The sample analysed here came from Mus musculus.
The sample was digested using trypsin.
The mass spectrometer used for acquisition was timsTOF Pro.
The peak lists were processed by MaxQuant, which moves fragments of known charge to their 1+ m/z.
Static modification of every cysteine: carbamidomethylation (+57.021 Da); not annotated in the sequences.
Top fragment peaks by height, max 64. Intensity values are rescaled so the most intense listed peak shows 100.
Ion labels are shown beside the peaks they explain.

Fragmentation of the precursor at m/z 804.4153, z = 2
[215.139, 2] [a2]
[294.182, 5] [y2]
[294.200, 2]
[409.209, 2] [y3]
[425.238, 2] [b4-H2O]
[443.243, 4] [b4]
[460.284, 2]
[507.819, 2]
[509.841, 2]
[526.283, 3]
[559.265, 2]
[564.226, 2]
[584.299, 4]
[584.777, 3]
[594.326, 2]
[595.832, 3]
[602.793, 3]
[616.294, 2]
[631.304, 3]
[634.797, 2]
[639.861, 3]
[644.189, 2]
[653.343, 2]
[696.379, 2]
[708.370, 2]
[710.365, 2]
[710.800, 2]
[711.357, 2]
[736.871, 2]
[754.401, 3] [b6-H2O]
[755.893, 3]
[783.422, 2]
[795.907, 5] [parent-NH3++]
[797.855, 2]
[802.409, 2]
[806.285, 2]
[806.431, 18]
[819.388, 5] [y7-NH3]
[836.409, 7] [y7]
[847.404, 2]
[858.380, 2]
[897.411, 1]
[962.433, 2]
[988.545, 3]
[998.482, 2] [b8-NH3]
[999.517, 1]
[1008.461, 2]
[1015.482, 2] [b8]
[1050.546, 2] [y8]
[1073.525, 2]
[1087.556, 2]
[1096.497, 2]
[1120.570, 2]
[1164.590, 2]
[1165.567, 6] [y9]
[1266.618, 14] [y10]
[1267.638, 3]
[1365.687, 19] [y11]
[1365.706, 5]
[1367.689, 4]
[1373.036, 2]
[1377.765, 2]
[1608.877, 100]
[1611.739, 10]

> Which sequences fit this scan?
EIVTDK[hydroxyisobutyryl]QDALDFK
Match confidence: 0.90

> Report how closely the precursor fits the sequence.
A theoretical m/z of 804.4118 puts the error at +4.4 ppm.

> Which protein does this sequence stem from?
Cyclin-dependent kinase 12 (Cdk12, Q14AX6), residues 787 to 799.

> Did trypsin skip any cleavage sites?
None present.

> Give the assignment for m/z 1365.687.
mz=1365.687; ion=y11; description=the last 11 residues (VTDKQDALDFK), charge 1+